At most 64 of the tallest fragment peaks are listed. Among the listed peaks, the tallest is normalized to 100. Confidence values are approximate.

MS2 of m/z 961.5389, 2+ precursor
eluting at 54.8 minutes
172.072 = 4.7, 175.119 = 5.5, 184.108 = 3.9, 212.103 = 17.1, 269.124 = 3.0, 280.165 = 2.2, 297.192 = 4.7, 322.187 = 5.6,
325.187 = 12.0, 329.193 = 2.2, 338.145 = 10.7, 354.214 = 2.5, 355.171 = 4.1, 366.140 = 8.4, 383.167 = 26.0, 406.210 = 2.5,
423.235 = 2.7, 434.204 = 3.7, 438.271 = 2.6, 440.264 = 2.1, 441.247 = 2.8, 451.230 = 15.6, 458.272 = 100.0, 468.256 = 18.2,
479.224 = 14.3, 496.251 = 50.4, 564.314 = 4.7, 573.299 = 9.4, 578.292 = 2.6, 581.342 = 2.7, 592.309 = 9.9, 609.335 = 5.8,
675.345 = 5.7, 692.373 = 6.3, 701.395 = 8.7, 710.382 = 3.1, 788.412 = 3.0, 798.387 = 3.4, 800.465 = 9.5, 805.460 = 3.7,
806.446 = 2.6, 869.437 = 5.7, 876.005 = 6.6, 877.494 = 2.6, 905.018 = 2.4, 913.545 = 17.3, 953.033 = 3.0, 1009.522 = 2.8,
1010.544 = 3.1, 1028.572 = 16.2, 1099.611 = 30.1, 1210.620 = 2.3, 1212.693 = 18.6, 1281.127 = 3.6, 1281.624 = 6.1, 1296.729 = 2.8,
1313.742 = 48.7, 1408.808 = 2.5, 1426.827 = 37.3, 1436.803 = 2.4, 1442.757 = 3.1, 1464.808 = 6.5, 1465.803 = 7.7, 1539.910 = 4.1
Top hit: [Carbamidomethyl]-GGPNIITLADIVKDPVSR (about even, 60%)
Interpreted peaks: 458.272 = y4+, 496.251 = b5+, 1313.742 = y12+, 1426.827 = y13+, 1099.611 = y10+, 383.167 = b4+, 1212.693 = y11+, 468.256 = a5+, 913.545 = y8+, 212.103 = internal PN, 1028.572 = y9+, 479.224 = b5-NH3+, 325.187 = internal PNI, 592.309 = b6-NH3+, 800.465 = y7+, 573.299 = y5+, 701.395 = y6+, 366.140 = b4-NH3+, 1465.803 = b14+ 13C, 876.005 = y16++, 1464.808 = b14+, 692.373 = b7-H2O+, 609.335 = b6+, 175.119 = y1+, 172.072 = b2+, 355.171 = a4+, 1539.910 = y14+, 184.108 = internal PN-CO, 805.460 = b8-H2O+, 710.382 = b7+, 269.124 = b3+, 953.033 = precursor-NH3++, 1009.522 = b10+, 441.247 = y4-NH3+, 581.342 = a6+, 438.271 = internal PNII, 806.446 = b8-NH3+, 1408.808 = y13-H2O+, 1436.803 = a14+, 440.264 = y4-H2O+

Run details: The biological source of the sample is Homo sapiens. Recorded for this sample: strain: HEK293T; material: cells; treatment: paclitaxel (mitotic arrest); time: mitosis; medium: DMEM with 10% fetal bovine serum; extract: anti-FLAG immunoprecipitation, in-gel digest. Proteolysis was carried out with trypsin. MS2 spectra: HCD, acquired on Q Exactive HF.